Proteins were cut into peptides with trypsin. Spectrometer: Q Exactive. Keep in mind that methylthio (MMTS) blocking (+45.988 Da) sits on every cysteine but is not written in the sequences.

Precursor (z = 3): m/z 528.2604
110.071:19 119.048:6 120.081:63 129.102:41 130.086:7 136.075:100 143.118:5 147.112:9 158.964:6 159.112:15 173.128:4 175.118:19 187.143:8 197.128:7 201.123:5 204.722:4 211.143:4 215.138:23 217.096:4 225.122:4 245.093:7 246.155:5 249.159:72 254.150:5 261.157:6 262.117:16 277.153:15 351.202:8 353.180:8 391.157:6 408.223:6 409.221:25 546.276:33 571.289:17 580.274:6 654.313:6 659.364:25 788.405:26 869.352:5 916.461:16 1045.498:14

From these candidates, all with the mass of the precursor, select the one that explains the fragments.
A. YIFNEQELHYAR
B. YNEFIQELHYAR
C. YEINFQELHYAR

Selected: A, YIFNEQELHYAR. The b and y ion matches total 10 for A, 7 for B and 7 for C.

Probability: 0.99
Ion assignments: 110.071 = imm(H), 120.081 = imm(F), 136.075 = imm(Y), 175.118 = y1, 246.155 = y2, 249.159 = a2, 261.157 = int(IF), 262.117 = int(FN), 277.153 = b2, 391.157 = int(FNE), 409.221 = y3, 546.276 = y4, 580.274 = y9^2+, 659.364 = y5, 788.405 = y6, 916.461 = y7, 1045.498 = y8